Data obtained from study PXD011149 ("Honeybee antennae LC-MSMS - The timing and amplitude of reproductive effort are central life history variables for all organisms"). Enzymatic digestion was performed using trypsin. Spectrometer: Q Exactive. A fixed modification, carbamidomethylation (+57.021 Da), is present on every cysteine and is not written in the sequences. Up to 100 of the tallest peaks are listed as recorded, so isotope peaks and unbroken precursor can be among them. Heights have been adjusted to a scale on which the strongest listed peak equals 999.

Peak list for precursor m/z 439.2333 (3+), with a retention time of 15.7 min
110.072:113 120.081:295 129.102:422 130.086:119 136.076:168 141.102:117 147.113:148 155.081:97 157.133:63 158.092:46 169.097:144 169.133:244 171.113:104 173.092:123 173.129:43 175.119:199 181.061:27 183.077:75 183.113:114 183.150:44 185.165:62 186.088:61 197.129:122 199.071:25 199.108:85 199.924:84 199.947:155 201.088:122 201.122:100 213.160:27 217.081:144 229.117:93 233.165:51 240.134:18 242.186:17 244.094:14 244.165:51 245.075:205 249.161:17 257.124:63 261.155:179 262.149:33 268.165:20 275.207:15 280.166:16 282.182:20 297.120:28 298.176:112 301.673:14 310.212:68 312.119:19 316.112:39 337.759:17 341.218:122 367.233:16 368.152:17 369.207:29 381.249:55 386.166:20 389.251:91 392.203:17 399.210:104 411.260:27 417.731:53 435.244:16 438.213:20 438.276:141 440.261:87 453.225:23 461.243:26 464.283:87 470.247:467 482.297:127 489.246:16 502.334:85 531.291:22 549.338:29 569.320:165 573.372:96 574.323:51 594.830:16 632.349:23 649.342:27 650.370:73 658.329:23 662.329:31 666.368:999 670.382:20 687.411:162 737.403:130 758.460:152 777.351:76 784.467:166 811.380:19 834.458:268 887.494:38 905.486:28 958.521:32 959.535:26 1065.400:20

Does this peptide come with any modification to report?
None.

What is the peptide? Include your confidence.
LDEAEANALKGGK [confident]

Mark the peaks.
y1 147.113, y3 261.155, y4 389.251, y5 502.334, y6 573.372, y7 687.411, y8 758.460, y9 887.494, y10 958.521, b2 229.117, y1-H2O 129.102, y1-NH3 130.086, y7-NH3 670.382, y9-H2O++ 435.244, a2 201.122
Probable co-eluting peptide: TPVLAPAPVAHSR (3+), giving y1 175.119, b2 199.108, y2 262.149, b3 298.176, y3 399.210, b4 411.260, y4 470.247, b5 482.297, y6 666.368, y7 737.403, y8 834.458